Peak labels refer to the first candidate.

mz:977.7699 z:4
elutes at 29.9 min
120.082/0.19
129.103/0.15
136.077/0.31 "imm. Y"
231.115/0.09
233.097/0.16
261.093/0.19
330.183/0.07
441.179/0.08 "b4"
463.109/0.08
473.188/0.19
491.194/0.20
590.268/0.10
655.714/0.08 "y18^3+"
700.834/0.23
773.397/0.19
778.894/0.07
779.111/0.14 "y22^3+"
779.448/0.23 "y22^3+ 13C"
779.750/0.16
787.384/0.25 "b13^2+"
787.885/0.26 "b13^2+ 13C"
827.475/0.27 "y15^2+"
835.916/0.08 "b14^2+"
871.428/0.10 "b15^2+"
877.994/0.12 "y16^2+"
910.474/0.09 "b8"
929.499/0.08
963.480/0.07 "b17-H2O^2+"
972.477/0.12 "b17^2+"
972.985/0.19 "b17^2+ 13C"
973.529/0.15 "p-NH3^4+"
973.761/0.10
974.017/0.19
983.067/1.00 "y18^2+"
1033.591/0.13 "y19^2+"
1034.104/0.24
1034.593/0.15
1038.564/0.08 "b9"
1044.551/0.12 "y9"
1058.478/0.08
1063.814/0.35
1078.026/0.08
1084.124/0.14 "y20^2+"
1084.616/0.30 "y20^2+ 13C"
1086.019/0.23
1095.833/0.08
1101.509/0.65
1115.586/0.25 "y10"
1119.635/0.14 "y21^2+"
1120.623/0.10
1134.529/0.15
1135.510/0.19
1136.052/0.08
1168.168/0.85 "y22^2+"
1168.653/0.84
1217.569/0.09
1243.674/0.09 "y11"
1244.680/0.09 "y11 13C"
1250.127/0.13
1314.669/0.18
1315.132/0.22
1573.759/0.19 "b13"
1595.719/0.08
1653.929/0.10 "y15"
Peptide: YGYGLDKIKEENYPATTPITPTVLKADQATLNNIR
How sure: highly likely
Calculated mass: 3907.0367 Da; Precursor error: +3.5 ppm; Matched intensity: 49%; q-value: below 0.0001; Source protein: UPF0182 protein DEACI_2539 (DEACI_2539, A0A8S0W8K1); Neutral mass: 3907.050 Da; Residues the ladder does not order: Y1-G4, L5-I8, E10-Y13, P18-I19, P21-L24, D27-R35

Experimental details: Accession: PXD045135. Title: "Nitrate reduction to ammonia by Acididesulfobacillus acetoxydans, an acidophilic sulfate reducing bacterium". This sample is of Acididesulfobacillus acetoxydans origin. Sample conditions: strain: DSM 29876; material: cells; medium: anoxic basal medium with glycerol and yeast extract; time: mid-exponential phase; treatment: nitrate as electron acceptor (20 mM nitrate). Proteins were subjected to digestion with trypsin. The measurements used Orbitrap Exploris 480 as the mass spectrometer and HCD for fragmentation.